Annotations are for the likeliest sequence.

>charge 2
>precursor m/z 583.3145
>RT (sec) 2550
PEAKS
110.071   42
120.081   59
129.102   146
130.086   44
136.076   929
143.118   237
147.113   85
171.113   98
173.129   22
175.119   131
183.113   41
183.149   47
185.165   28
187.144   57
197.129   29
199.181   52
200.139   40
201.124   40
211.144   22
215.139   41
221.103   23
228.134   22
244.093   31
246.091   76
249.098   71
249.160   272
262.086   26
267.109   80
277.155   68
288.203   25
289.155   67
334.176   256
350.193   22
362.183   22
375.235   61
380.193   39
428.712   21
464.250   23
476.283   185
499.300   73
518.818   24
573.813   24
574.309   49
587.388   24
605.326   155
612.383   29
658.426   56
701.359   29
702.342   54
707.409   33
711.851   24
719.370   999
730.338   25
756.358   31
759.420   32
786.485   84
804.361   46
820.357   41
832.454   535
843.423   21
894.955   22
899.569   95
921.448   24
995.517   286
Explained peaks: 136.076: Y immonium; 143.118: a2; 171.113: b2; 173.129: int(SI-CO); 175.119: y1; 183.113: int(SI-H2O); 200.139: int(IN-CO); 201.124: int(SI); 228.134: int(IN); 244.093: int(NE); 249.160: int(LY-CO); 277.155: int(LY); 288.203: y2; 334.176: b3; 375.235: y3; 476.283: y4; 574.309: prec-H2O²⁺; 605.326: y5; 701.359: y6-H2O; 702.342: y6-NH3; 719.370: y6; 832.454: y7; 995.517: y8
Sequence: GLYINETSIR
How sure: almost certain, 99%
Next best: -
Modifications: none; Chemical formula: C51H84N14O17; Calculated monoisotopic mass: 1164.6139 Da; Mass error: +0.5 ppm; Bond coverage: 8 of 9; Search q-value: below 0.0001; From protein: Flagellar hook-associated protein 2 (fliD, A0AA86ANE7); Location: 398-407; Taxon: Sulfurospirillum multivorans

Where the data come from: The study's record names Sulfurospirillum multivorans and Sulfurospirillum cavolei NBRC 109482. enzyme=trypsin. Instrument and fragmentation method: Orbitrap Fusion, HCD.